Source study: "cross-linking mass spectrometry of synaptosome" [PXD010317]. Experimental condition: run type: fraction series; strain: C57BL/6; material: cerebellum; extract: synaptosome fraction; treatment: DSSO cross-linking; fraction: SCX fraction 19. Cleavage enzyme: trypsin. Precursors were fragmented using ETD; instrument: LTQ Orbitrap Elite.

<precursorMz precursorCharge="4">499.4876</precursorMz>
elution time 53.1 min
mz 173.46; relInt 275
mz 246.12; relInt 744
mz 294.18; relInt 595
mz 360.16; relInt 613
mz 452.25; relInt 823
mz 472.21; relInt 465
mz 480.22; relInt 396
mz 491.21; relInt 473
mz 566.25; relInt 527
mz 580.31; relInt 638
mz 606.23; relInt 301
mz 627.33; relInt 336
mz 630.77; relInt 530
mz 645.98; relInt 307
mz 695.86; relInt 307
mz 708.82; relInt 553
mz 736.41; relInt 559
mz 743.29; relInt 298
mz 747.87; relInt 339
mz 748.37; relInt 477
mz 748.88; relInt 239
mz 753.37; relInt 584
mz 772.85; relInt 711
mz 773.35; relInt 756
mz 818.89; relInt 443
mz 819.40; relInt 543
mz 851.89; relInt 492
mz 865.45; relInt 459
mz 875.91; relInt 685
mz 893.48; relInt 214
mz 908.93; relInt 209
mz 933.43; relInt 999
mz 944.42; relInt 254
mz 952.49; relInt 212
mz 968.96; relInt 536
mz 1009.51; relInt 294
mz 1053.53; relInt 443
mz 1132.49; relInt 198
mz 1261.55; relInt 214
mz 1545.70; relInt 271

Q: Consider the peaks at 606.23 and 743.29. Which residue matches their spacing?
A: Subtraction gives 137.06, which matches the residue mass of histidine (H) (137.06).

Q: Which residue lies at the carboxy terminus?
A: Lysine (K).

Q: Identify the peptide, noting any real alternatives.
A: YLSAQRESTSIHDMNDK
Probability correct: 0.99

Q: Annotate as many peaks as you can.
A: z2 (246.12) | c2 (294.18) | z3 (360.16) | c4 (452.25) | z8^2+ (472.21) | z4 (491.21) | z10^2+ (566.25) | c5 (580.31) | z5 (606.23) | c11^2+ (627.33) | z11^2+ (630.77) | c12^2+ (695.86) | z12^2+ (708.82) | c6 (736.41) | z6 (743.29) | c13^2+ (753.37) | z13^2+ (772.85) | z13^2+ M+1 (773.35) | c14^2+ (818.89) | c14^2+ M+1 (819.40) | z15^2+ (851.89) | c7 (865.45) | c15^2+ (875.91) | c16^2+ (933.43) | z8+H (944.42) | c8 (952.49) | c9 (1053.53) | z10+H (1132.49) | z11+H (1261.55) | z13+H (1545.70)

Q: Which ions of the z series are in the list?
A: z2, z3, z4, z5, z6, z8, z10, z11, z12, z13 and z15.

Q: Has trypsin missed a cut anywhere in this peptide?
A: 1, after R6.

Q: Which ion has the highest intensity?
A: That's c16^2+ at m/z 933.43, in other words the first 16 residues (YLSAQRESTSIHDMND), charge 2+.

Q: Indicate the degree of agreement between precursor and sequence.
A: Referenced to the computed m/z of 499.4864, the error is +2.5 ppm.